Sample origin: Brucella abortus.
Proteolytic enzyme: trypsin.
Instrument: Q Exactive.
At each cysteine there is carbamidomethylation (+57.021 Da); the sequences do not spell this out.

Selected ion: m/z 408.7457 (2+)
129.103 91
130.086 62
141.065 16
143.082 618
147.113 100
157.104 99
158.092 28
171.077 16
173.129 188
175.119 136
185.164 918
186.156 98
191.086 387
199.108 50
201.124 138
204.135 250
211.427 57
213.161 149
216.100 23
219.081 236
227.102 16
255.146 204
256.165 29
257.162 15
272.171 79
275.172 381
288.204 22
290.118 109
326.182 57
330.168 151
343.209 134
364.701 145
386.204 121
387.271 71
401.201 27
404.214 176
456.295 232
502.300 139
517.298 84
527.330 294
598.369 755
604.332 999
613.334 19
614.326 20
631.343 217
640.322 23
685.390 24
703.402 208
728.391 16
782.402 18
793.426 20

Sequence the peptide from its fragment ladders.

Precursor record: m/z 408.7457 | charge 2+ | neutral mass 815.477 Da.

y-ion series, C-terminus onward, starting at 19.018 (water plus a proton):
y1 147.113: +128.095 = K
y2 204.135: +57.022 = G
y3 275.172: +71.037 = A
y4 404.214: +129.042 = E
y5 517.298: +113.084 = L/I
y6 604.332: +87.034 = S
y7 703.402: +99.070 = V
The last y ion falls 113.08 short of MH+, which corresponds to L/I

Peptide: LVSLEAGK | calculated mass: 815.475 Da. The ladders do not distinguish L from I.

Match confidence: confident
Marked peaks:
  147.113 y1
  204.135 y2
  275.172 y3
  404.214 y4
  517.298 y5
  604.332 y6
  703.402 y7
  213.161 b2
  129.103 y1-H2O
  130.086 y1-NH3
  257.162 y3-H2O
  386.204 y4-H2O
  685.390 y7-H2O
  185.164 a2
  173.129 internal SL-CO
  201.124 internal SL
  330.168 internal SLE
  401.201 internal SLEA
Probably mixed in: SMAALAPR [z=2] - y1 175.119, b2 219.081, y2 272.171, b3 290.118, y3 343.209, y4 456.295, y5 527.330, y6 598.369